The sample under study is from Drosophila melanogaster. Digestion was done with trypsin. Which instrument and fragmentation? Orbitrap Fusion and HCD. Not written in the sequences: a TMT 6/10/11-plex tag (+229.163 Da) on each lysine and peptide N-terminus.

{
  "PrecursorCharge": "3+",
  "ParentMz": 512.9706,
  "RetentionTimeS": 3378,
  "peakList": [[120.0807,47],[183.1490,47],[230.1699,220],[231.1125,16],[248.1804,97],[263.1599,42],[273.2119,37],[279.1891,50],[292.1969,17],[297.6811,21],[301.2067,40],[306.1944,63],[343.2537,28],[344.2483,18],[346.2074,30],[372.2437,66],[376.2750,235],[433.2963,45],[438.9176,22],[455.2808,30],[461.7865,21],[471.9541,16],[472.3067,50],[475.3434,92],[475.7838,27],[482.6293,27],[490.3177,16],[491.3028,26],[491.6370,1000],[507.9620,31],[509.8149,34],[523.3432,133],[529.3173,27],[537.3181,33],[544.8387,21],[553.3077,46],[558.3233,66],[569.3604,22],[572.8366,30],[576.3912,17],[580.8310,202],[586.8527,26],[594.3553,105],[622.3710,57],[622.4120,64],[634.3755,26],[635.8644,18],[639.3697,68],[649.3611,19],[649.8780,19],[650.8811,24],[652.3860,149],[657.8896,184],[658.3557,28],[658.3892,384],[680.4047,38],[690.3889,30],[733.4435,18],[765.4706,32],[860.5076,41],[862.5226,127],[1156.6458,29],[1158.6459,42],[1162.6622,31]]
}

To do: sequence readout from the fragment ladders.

From precursor m/z 512.9706 and charge 3+, the neutral mass comes to 1535.890 Da.

In the y series, reading runs from the C-terminus and begins at water plus a proton (19.018):
y1 376.2750: +357.2572 = K(+229.16)
y2 523.3432: +147.0682 = F
y3 652.3860: +129.0428 = E
y4 765.4706: +113.0846 = L/I
y5 862.5226: +97.0520 = P
Last y -> MH+ (whole peptide): 674.37 = residues not identified by this step

Start at 1.007 (a proton) and follow the b series from the N-terminus:
b1 301.2067: +300.1994 = A with the terminal +229.16
b2 372.2437: +71.0370 = A

Joining the ladders at b 372.2437 and y 862.5226: 303.14 = a gap that could be M(+15.99) + R

What the steps support is AA<303.14>PLEFK; they leave the rest open. Any L could be I.

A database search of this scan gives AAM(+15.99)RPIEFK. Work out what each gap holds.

- M(+15.99)R: calculated 303.137, observed 303.14
The peptide's calculated mass is 1535.890 Da.

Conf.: 0.99
Annotation: {"120.08": "immonium F", "230.17": "tag ion", "273.21": "a1+", "301.21": "b1+", "344.25": "a2+", "372.24": "b2+", "376.28": "y1+", "455.28": "b3-CH4SO+", "491.64": "precursor-CH4SO+++", "509.81": "y6++", "523.34": "y2+", "634.38": "y3-H2O+", "652.39": "y3+", "658.36": "b4-NH3+", "765.47": "y4+", "862.52": "y5+"}